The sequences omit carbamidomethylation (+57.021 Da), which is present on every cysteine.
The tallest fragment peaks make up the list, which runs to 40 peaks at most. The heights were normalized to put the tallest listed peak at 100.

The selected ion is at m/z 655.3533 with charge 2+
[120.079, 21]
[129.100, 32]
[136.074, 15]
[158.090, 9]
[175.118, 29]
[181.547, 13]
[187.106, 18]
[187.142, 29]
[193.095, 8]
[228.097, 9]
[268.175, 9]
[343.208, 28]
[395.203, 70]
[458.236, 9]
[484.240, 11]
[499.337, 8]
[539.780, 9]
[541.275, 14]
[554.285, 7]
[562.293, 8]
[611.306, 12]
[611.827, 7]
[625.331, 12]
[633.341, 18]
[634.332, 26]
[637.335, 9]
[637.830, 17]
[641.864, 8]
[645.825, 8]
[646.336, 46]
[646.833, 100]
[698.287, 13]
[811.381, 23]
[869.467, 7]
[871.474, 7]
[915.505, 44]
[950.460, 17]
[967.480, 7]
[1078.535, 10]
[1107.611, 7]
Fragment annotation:
| m/z | ion |
|---|---|
| 175.118 | y1 |
| 395.203 | y3 |
| 698.287 | y6 |
| 811.381 | y7 |
| 967.480 | y8 |
| 484.240 | y8^2 |
| 499.337 | b4 |
| 915.505 | b8 |
| 158.090 | y1-NH3 |
| 950.460 | y8-NH3 |
| 1078.535 | y9-NH3 |
| 539.780 | y9-NH3^2 |
| 187.142 | a2 |
| 646.833 | parent-NH3^2 |
| 136.074 | imm Y |
Possible peptides:
* TLKRLGMDGYR | 99%
Elemental formula: C56H96N18O16S
Monoisotopic mass: 1308.6972 Da
Precursor mass error: -4.0 ppm
Share of listed intensity explained: 52%
Cleavages seen: 5 of 10
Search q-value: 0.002
Protein: Lysozyme C (LYZ, P61626)
Taxon: Homo sapiens
Stretches of unproven order: T1-K3, G6-D8, G9-Y10

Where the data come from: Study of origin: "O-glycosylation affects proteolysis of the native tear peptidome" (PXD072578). The biological material was derived from Homo sapiens. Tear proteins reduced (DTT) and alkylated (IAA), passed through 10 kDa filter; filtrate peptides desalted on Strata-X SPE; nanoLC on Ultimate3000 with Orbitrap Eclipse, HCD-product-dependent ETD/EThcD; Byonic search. Sample details: material: tear fluid; extract: endogenous peptides (10 kDa filtrate). Enzyme: none (no digestion step). The mass spectrometer used was Orbitrap Eclipse, with HCD as the fragmentation method.